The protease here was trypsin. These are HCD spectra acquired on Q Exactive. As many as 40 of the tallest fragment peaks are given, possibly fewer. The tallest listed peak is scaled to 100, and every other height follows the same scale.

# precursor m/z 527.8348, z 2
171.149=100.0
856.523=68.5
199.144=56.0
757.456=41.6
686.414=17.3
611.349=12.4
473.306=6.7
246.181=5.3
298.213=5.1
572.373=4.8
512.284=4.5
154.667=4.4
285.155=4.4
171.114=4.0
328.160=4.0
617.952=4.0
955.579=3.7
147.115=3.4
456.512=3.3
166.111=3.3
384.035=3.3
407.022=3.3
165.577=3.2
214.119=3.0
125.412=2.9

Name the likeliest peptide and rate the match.
VVVANVNIVK (high)

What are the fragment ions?
147.115 = y1, 246.181 = y2, 473.306 = y4, 572.373 = y5, 686.414 = y6, 757.456 = y7, 856.523 = y8, 955.579 = y9, 199.144 = b2, 298.213 = b3, 171.149 = a2, 171.114 = internal-VA, 214.119 = internal-NV, 285.155 = internal-VAN, 328.160 = internal-NVN

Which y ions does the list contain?
y1, y2, y4, y5, y6, y7, y8 and y9.

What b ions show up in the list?
b2 and b3.

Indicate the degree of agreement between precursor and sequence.
The calculated m/z comes out at 527.8346, for an error of +0.4 ppm.